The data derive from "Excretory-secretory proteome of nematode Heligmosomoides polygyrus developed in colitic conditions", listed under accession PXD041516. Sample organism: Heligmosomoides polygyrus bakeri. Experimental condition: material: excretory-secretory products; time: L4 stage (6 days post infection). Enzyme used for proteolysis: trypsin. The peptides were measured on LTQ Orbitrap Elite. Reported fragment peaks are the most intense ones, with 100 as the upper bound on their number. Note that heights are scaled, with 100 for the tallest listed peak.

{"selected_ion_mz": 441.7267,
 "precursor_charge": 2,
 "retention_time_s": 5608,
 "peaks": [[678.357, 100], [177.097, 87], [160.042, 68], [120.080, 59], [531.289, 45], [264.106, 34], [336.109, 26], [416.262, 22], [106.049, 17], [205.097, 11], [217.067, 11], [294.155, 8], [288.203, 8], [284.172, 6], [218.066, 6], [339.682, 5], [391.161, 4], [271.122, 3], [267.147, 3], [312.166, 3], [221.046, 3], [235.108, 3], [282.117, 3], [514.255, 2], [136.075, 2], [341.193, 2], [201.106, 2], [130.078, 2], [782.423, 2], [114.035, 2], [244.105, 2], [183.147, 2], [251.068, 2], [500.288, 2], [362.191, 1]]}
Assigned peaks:
imm F 120.08
b2+ 205.10
y2+ 288.20
y5++ 339.68
int. FDQ 391.16
y3+ 416.26
y4+ 531.29
y5+ 678.36
Matches:
#1 GFFDQIR (prob. 0.95)
Formula: C41H59N11O11
Precursor error: -0.8 ppm
Explained intensity: 46%
Bond coverage: 4 of 6
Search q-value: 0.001
Protein: Zinc metalloproteinase (HPBE_LOCUS17248, A0A183G6D0)
Residues: 17-23
Termini: one end was not made by the enzyme